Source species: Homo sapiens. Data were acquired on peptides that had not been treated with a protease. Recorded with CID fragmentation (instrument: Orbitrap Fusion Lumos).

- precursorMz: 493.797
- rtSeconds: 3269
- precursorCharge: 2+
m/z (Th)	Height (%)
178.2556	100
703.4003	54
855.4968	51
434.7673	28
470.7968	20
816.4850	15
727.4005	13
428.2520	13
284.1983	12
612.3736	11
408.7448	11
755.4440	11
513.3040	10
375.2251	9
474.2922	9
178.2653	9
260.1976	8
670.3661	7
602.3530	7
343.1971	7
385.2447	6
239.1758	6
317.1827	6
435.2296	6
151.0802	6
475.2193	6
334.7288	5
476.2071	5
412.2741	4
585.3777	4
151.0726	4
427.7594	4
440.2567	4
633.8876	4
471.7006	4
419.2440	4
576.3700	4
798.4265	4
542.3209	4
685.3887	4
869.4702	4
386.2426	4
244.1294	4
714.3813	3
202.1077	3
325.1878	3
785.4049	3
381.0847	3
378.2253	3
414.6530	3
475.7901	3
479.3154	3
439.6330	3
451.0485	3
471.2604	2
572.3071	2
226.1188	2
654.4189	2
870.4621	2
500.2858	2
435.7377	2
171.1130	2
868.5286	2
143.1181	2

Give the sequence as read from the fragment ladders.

The precursor at m/z 493.797 with charge 2+ has a neutral mass of 985.579 Da.

y series, C-terminal end first, starting from the mass of water plus a proton (19.018):
y2 260.1976: +241.1798 = a gap that may be K + L/I (this step gives no order)
y3 375.2251: +115.0275 = D
y4 474.2922: +99.0671 = V
y5 602.3530: +128.0608 = Q
y6 703.4003: +101.0473 = T
y7 816.4850: +113.0847 = L/I
Going from the last y ion to the whole peptide (MH+): 170.10 = a gap that may be A + V, or G + L/I (this step gives no order)

The b ions, taken from the N-terminus, build up from a proton (1.007):
b2 171.1130: +170.1057 = a gap that may be A + V, or G + L/I (this step gives no order)
b3 284.1983: +113.0853 = L/I
b4 385.2447: +101.0464 = T
b5 513.3040: +128.0593 = Q
b6 612.3736: +99.0696 = V
b7 727.4005: +115.0269 = D
b8 855.4968: +128.0963 = K
End of the b ladder to MH+ - H2O: 113.08 = L/I

So far the sequence reads <170.1057>LTQVDKL, with masses in place of the unread parts. L = Leu or Ile.

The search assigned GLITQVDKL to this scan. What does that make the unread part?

170.1057: GL, 170.106 by calculation
Peptide mass: 985.581 Da (calculated).

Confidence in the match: 99%
Matched peaks:
260.20,y2
375.23,y3
474.29,y4
602.35,y5
703.40,y6
816.49,y7
408.74,y7 2+
171.11,b2
284.20,b3
385.24,b4
513.30,b5
612.37,b6
727.40,b7
855.50,b8
428.25,b8 2+
685.39,y6-H2O
343.20,y6-H2O 2+
419.24,b8-H2O 2+
143.12,a2
244.13,DK internal
471.26,QVDK internal